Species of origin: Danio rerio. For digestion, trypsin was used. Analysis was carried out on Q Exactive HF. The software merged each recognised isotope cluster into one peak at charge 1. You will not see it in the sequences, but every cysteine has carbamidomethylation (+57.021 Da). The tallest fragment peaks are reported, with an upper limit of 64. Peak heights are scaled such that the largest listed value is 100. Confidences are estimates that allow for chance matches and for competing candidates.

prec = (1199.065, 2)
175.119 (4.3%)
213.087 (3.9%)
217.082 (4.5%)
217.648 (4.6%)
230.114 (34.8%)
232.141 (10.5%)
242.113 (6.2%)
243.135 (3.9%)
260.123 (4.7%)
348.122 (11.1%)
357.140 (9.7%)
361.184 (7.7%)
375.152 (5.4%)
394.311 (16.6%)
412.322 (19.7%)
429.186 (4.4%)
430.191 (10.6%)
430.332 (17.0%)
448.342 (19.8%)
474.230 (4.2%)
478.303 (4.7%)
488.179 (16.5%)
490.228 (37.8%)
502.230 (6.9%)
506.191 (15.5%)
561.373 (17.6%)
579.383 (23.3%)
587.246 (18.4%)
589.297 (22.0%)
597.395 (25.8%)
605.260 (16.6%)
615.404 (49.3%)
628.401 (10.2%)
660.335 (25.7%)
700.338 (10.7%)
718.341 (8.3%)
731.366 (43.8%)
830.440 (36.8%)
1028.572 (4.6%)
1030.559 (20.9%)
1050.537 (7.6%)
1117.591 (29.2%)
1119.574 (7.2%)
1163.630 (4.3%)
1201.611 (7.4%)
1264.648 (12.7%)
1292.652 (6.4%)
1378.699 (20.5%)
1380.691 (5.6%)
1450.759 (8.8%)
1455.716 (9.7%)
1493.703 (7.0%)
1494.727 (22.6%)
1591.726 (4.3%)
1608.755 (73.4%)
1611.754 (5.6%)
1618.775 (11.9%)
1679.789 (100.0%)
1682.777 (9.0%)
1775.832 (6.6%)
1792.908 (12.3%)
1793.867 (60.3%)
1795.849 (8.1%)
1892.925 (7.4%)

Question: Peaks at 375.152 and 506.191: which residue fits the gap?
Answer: The residue matching the gap of 131.039 is methionine (M), residue mass 131.040.

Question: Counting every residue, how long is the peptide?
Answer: It contains 23 residues.

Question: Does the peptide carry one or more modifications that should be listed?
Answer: No, none.

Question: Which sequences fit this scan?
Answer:
* SASEMVLADDNFSSIVAAVEEGR [99%]

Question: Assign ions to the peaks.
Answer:
m/z 175.119: y1
m/z 232.141: y2
m/z 361.184: y3
m/z 490.228: y4
m/z 589.297: y5
m/z 660.335: y6
m/z 731.366: y7
m/z 830.440: y8
m/z 1030.559: y10
m/z 1117.591: y11
m/z 1264.648: y12
m/z 1378.699: y13
m/z 1608.755: y15
m/z 1679.789: y16
m/z 375.152: b4
m/z 506.191: b5
m/z 605.260: b6
m/z 718.341: b7
m/z 1591.726: y15-NH3
m/z 1775.832: y17-NH3
m/z 357.140: b4-H2O
m/z 488.179: b5-H2O
m/z 587.246: b6-H2O
m/z 700.338: b7-H2O
m/z 217.082: internal-SE
m/z 348.122: internal-SEM

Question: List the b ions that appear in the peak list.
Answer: b4, b5, b6 and b7.

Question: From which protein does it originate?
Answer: Calcium-transporting ATPase (atp2a1, Q642Z0), residues 729 to 751; it is shared, with other genes numbering 1.

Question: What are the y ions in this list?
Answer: y1, y2, y3, y4, y5, y6, y7, y8, y10, y11, y12, y13, y15 and y16.

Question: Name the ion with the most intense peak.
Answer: m/z: 1679.789 | Ion: y16 | Description: the last 16 residues (ADDNFSSIVAAVEEGR), charge 1+